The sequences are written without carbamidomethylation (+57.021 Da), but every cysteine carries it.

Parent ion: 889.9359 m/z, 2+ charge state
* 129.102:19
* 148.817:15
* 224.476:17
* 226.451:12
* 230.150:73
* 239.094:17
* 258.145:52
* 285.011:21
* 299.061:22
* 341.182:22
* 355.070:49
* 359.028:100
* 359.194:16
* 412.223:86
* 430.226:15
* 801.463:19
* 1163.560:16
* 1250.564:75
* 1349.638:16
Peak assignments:
129.102: y1-H2O+
230.150: b2+
258.145: SGL internal
341.182: b3-H2O+
359.194: b3+
412.223: b4-H2O+
430.226: b4+
1349.638: y13+
Peptide matches:
1. TKEAANVESGLQSESTK [low, 60%]
2. other [low, 40%]

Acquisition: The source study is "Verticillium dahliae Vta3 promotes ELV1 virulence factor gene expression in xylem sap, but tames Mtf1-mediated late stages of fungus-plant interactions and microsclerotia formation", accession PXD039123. This one is from Verticillium dahliae JR2. Sample details: strain: JR2; material: mycelium; medium: potato dextrose medium; time: 5 days growth; extract: GFP-Trap pull-down eluate. Proteolysis: trypsin. The instrument used was Q Exactive HF. The software merged each recognised isotope cluster into one peak at charge 1.